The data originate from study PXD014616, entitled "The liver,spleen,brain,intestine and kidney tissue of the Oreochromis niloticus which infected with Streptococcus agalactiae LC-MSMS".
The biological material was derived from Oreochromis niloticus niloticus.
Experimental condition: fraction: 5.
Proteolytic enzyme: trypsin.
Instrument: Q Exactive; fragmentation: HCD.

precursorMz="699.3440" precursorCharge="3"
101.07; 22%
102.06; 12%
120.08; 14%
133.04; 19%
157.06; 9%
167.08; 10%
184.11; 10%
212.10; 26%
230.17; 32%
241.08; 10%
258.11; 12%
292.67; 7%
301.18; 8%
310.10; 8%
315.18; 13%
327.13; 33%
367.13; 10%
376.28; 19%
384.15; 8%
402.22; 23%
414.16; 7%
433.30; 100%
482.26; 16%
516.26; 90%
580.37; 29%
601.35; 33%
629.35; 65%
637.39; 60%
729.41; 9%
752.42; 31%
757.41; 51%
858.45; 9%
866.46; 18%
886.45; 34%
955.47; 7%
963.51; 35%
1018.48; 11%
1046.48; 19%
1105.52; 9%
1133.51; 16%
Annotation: [(376.28, "y1 +K(tmt)"), (433.30, "y2 +G"), (580.37, "y3 +F"), (637.39, "y4 +G"), (752.42, "y5 +D"), (866.46, "y6 +N"), (963.51, "y7 +P"), (482.26, "y7 2+"), (402.22, "b2 +(tmt)-GD"), (516.26, "b3 +N"), (629.35, "b4 +I"), (757.41, "b5 +Q"), (886.45, "b6 +E"), (1046.48, "b7 +C(cam)"), (1133.51, "b8 +S"), (601.35, "a4"), (729.41, "a5"), (858.45, "a6"), (1018.48, "a7"), (1105.52, "a8"), (184.11, "int PN-CO"), (212.10, "int PN"), (258.11, "int QE"), (327.13, "int PND"), (384.15, "int PNDG"), (414.16, "int SPND"), (101.07, "imm(Q)"), (102.06, "imm(E)"), (120.08, "imm(F)"), (133.04, "imm(C(cam))"), (230.17, "intact tag")]
Best candidate: (tmt)-GDNIQEC(cam)SPNDGFGK(tmt) 75%